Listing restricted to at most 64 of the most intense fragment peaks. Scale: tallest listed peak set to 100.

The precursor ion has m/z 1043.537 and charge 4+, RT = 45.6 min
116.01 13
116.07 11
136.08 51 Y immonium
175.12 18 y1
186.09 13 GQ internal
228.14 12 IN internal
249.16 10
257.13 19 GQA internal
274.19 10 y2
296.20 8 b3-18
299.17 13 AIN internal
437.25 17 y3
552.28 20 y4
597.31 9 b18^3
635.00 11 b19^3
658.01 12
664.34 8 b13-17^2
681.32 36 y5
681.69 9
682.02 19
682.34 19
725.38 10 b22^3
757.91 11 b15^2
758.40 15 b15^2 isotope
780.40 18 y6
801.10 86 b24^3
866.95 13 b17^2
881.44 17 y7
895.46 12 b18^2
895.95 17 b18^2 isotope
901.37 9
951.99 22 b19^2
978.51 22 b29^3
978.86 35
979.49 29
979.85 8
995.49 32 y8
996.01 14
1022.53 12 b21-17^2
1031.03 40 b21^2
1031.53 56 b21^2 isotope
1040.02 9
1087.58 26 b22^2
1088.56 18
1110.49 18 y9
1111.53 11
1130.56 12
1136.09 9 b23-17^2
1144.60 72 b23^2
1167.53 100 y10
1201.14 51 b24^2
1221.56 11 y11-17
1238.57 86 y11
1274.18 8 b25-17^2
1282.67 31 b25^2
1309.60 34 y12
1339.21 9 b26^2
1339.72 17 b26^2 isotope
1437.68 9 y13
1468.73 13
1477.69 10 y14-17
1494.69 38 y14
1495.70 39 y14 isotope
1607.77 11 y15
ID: VTLVDKAAMDRSGAVAM[Oxidation]GLSAINLYIGQAAGDNTVEDYVR - moderate; alternatively VTLVDKAAM[Oxidation]DRSGAVAMGLSAINLYIGQAAGDNTVEDYVR - very weak
The doubt is over which residue is modified.
Measured neutral mass: 4170.119 Da

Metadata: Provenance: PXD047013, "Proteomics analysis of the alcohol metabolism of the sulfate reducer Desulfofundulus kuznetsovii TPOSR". organism=Desulfofundulus sp. TPOSR. Sample conditions: strain: TPOSR (DSM 110707); genome: GCF_011393055.1; material: cells; treatment: lactate (20 mM) as electron donor; time: mid-exponential phase. Proteins were cut into peptides with trypsin. Instrument and fragmentation method: Orbitrap Exploris 480, HCD.